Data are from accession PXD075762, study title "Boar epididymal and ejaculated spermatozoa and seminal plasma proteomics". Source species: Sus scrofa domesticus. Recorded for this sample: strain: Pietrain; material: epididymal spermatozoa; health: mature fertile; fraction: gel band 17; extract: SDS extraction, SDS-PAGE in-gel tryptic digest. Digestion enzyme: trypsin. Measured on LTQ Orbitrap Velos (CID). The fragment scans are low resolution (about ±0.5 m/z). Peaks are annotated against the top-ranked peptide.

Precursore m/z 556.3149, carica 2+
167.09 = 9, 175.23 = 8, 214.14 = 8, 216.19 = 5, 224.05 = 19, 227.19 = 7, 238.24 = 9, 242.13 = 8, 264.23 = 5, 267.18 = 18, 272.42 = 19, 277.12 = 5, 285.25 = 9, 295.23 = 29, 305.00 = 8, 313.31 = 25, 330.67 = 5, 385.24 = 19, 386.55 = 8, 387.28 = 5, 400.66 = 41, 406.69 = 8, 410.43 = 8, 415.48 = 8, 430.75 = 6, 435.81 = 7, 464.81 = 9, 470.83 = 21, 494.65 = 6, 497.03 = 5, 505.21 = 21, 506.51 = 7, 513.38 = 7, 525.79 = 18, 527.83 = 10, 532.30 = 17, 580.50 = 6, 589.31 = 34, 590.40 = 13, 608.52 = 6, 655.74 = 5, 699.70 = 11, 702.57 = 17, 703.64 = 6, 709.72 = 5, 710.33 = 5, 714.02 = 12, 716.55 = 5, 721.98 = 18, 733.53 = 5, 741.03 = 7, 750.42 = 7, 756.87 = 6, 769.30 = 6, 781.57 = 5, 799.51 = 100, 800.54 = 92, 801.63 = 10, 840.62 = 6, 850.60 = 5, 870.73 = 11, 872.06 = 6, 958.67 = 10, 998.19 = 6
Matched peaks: y1 at 175.23 | a3 at 214.14 | b3-H2O at 224.05 | b3 at 242.13 | y2 at 272.42 | a4 at 285.25 | b4-H2O or y5++ at 295.23 | b4 at 313.31 | y3 at 385.24 | y7++ at 400.66 | b5 at 410.43 | y8++ at 435.81 | b6-H2O at 505.21 | y10++ at 527.83 | y4 at 532.30 | b7 at 580.50 | y5 at 589.31 | y5 M+1 at 590.40 | y6 at 702.57 | y6 M+1 at 703.64 | y7-H2O at 781.57 | y7 at 799.51 | b9 at 840.62 | y8 at 870.73
Best candidate: GPSAPLGFIPR
Est. probability: 99%
Chemical formula: C52H82N14O13
Calculated monoisotopic mass: 1110.6186 Da
Precursor error: -3.0 ppm
Share of listed intensity explained: 52%
Bonds covered: 9 of 10
Measured neutral mass: 1110.615 Da
Specificity: one end was not made by the enzyme
Residues whose order the peaks leave open: P2-S3